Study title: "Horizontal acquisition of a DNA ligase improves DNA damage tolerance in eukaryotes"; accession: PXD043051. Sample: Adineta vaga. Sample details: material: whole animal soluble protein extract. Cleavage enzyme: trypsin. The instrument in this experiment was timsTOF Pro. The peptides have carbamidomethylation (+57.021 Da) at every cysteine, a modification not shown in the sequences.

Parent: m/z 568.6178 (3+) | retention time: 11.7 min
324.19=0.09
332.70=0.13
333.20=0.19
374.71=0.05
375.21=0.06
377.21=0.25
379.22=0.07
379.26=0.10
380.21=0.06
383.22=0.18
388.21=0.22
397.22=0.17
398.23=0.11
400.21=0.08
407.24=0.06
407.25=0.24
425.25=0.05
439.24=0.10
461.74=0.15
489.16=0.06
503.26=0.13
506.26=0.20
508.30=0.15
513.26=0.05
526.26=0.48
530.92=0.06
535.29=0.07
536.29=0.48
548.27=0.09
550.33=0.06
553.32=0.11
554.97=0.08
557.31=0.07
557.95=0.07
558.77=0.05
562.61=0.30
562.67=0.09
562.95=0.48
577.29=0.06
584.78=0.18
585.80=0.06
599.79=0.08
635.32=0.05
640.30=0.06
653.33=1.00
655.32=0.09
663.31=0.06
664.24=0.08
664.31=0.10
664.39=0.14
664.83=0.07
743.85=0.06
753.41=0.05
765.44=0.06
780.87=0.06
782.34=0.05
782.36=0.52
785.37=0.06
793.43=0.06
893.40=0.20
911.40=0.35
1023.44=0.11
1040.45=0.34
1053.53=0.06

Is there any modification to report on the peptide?
Negative.

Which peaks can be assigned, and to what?
m/z 377.21: y3
m/z 506.26: y4
m/z 653.33: y5
m/z 782.36: y6
m/z 911.40: y7
m/z 1040.45: y8
m/z 584.78: y9 2+
m/z 407.25: b3
m/z 536.29: b4
m/z 664.39: b5
m/z 332.70: b5 2+
m/z 793.43: b6
m/z 397.22: b6 2+
m/z 461.74: b7 2+
m/z 526.26: b8 2+
m/z 599.79: b9 2+
m/z 664.31: b10 2+
m/z 635.32: y5-H2O
m/z 893.40: y7-H2O
m/z 640.30: y10-H2O 2+
m/z 388.21: b6-H2O 2+
m/z 655.32: b10-H2O 2+
m/z 379.26: a3
m/z 508.30: a4
m/z 765.44: a6
m/z 562.61: precursor-H2O 3+
m/z 562.95: precursor-NH3 3+

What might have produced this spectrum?
RIHEKEEEFETTR, confident, 99%

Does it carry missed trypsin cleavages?
2 altogether: after R1 and K5.